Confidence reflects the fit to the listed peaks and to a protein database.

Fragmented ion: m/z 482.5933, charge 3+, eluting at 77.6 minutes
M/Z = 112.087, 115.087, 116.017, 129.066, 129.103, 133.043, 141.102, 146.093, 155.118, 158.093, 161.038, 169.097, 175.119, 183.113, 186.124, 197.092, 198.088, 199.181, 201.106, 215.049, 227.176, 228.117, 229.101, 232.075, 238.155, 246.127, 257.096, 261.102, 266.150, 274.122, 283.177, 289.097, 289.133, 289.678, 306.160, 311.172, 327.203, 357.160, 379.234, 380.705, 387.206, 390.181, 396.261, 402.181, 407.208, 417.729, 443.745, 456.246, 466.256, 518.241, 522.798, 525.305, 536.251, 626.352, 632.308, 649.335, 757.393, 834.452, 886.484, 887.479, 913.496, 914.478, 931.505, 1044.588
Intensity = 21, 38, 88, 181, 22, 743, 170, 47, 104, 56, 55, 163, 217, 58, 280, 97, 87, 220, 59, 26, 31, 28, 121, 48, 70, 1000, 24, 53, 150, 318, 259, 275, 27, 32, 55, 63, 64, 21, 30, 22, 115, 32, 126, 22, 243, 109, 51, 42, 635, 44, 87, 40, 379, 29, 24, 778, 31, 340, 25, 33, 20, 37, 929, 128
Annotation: 112.087 = immonium R-NH3; 129.066 = b2; 133.043 = immonium C(cam); 158.093 = y1-NH3; 175.119 = y1; 199.181 = int(LL-CO); 227.176 = int(LL); 232.075 = int(AC(+57.02)); 246.127 = int(C(+57.02)L-CO); 261.102 = a3; 274.122 = int(C(+57.02)L); 283.177 = int(PK(+57.02)); 289.097 = b3; 289.133 = y2-NH3; 306.160 = y2; 387.206 = int(C(+57.02)LL); 390.181 = y3-NH3; 396.261 = int(LPK(+57.02)); 402.181 = b4; 407.208 = y3; 417.729 = y6 2+; 466.256 = y7 2+; 518.241 = y4-H2O; 522.798 = y8 2+; 525.305 = int(PK(+57.02)IE); 536.251 = y4; 626.352 = int(PK(+57.02)IET); 632.308 = y5-NH3; 649.335 = y5; 757.393 = int(PK(+57.02)IETM); 834.452 = y6; 913.496 = y7-H2O; 914.478 = y7-NH3; 931.505 = y7; 1044.588 = y8
Peptide call: GAC(+57.02)LLPK(+57.02)IETMR
Estimated probability: 90%
Mods: carbamidomethylation on C3 and carbamidomethylation on K7 | Monoisotopic mass: 1444.7530 Da | Error: +3.5 ppm | Explained intensity: 79% | Bond coverage: 10 of 11 | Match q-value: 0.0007 | From protein: Albumin (ALB, P02769) | Location: 198-209 | Species: Bos taurus | Observed mass: 1444.758 Da | Residues the ladder does not order: G1-A2

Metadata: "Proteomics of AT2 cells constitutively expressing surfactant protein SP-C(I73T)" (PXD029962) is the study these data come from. Sample from Mus musculus. Experimental condition: strain: C57BL/6J; material: isolated lung alveolar type 2 cells; genotype: Sftpc I73T knock-in with Emc3 deletion in AT2 cells (I73T/CreERT;Emc3 flox/flox). Enzyme: trypsin. Acquired on Q Exactive HF with HCD.